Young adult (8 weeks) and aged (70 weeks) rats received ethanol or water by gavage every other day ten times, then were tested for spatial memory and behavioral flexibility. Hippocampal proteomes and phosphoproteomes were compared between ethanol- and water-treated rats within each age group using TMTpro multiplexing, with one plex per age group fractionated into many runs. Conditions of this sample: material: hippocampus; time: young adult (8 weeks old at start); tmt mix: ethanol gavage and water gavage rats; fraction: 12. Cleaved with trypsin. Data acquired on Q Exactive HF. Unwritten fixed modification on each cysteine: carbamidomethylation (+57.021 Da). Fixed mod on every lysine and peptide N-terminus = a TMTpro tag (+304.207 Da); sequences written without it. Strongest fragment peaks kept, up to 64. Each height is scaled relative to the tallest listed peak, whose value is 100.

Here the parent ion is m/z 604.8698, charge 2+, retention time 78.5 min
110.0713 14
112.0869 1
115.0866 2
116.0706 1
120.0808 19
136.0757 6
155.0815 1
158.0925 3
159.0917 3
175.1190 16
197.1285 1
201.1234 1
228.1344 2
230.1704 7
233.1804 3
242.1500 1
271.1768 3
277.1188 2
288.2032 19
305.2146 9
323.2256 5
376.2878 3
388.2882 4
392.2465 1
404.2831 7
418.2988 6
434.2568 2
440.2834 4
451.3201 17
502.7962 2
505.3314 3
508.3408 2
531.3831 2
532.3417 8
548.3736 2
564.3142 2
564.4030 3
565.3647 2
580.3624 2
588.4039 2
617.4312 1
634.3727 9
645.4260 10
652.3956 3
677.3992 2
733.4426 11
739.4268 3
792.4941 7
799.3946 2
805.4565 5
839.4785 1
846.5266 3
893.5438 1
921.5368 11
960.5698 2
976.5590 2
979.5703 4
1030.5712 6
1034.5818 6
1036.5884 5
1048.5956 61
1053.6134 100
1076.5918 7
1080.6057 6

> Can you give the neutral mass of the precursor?
1207.725 Da, where the mass equals 2 times (m/z − 1.00728).

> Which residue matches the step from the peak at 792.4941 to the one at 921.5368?
Taking the difference yields 129.0427, in agreement with glutamate (E), residue mass 129.0426.

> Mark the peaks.
175.1190 y1 +R, 288.2032 y2 +I, 564.3142 y4 +FE, 677.3992 y5 +L, 805.4565 y6 +Q, 404.2831 b1 +V, 532.3417 b2 +Q, 645.4260 b3 +L, 792.4941 b4 +F, 921.5368 b5 +E, 158.0925 y1-17, 271.1768 y2-17, 376.2878 a1, 617.4312 a3, 893.5438 a5, 112.0869 imm(R-17), 120.0808 imm(F), 305.2146 tag ion

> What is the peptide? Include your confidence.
{"VQLFEIR": "99%"}

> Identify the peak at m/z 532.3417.
m/z 532.3417 is assigned as b2, that is, the first 2 residues (VQ), charge 1+.

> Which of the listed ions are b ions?
b1, b2, b3, b4 and b5.

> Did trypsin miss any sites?
None.